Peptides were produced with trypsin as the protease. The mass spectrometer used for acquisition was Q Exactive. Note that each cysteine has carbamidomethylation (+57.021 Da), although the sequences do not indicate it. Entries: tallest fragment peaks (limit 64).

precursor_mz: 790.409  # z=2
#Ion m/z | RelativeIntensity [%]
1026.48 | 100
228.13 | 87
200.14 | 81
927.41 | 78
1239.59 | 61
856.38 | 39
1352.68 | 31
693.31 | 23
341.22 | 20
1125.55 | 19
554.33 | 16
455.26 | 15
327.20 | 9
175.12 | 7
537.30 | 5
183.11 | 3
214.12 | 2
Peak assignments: y1 175.12 | a2 200.14 | int. NV 214.12 | b2 228.13 | int. INV 327.20 | b3 341.22 | b4 455.26 | b5-NH3 537.30 | b5 554.33 | y6 693.31 | y7 856.38 | y8 927.41 | y9 1026.48 | y10 1125.55 | y11 1239.59 | y12 1352.68
Top candidate: NIINVVAYSENTSR (prob. 0.99)
Elemental formula: C67H110N20O24
Explained intensity: 100%
Bonds covered: 8 of 13
Residues whose order the peaks leave open: N1-I2, S9-S13